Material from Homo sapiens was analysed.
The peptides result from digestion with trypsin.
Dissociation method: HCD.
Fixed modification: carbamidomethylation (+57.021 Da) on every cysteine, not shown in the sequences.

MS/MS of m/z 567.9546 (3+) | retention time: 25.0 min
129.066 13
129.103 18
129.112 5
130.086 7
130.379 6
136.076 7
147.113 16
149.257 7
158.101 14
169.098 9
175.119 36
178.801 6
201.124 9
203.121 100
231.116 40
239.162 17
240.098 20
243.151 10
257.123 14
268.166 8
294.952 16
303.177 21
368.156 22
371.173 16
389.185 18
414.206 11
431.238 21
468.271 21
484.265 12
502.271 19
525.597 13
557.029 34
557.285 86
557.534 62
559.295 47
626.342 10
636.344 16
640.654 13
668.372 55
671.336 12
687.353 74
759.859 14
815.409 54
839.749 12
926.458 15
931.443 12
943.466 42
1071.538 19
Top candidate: MVSALQQQQQQQQR with an M+1 precursor
Certainty: 90%
Other candidates: none in contention
Modifications: none
Intensity explained: 50%
Bonds covered: 11 of 13
Source protein: Trinucleotide repeat-containing gene 6B protein (TNRC6B, Q9UPQ9)
Position in protein: 1316-1329
Observed mass: 1700.842 Da (M+1 peak)
Order not fixed by the main ion series: M1-V2, S3-A4
Annotation:
* 129.112 = imm(R)
* 175.119 = y1
* 203.121 = a2
* 231.116 = b2
* 257.123 = int(QQ)
* 303.177 = y2
* 371.173 = b4-H2O
* 389.185 = b4
* 414.206 = y3-NH3
* 431.238 = y3
* 484.265 = b5-H2O
* 502.271 = b5
* 559.295 = y4
* 687.353 = y5
* 815.409 = y6
* 926.458 = y7-NH3
* 943.466 = y7
* 1071.538 = y8